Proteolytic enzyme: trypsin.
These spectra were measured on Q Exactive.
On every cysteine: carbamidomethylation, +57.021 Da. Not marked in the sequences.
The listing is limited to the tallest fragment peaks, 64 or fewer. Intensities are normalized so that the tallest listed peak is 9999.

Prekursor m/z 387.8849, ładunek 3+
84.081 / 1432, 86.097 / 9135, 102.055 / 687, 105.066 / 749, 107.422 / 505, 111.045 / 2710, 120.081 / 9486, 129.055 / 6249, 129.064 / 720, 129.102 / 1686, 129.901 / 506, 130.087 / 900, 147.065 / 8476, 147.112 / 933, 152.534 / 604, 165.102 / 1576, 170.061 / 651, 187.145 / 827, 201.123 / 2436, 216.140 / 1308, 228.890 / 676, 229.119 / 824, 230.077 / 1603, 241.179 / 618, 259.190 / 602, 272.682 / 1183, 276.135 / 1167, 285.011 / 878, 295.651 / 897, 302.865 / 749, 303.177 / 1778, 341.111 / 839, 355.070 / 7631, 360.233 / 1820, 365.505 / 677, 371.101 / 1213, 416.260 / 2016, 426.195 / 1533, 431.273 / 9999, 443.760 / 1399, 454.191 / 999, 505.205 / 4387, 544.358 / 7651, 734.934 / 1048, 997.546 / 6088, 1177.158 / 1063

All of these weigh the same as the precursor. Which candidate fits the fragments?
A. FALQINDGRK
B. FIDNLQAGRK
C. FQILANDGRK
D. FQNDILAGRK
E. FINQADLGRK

FQNDILAGRK, choice D. Number of matched b and y ions: 2 for A, 4 for B, 4 for C, 9 for D and 2 for E.

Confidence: very high, 99%
Assigned peaks: 84.08 imm. K-NH3, 86.10 imm. L/I, 120.08 imm. F, 129.06 internal AG, 129.10 y1-H2O, 130.09 y1-NH3, 147.11 y1, 201.12 internal DI-CO, 216.14 y4++, 229.12 internal DI, 230.08 internal ND, 272.68 y5++, 276.14 b2, 360.23 y3, 431.27 y4, 443.76 y8++, 505.21 b4, 544.36 y5, 997.55 y9-NH3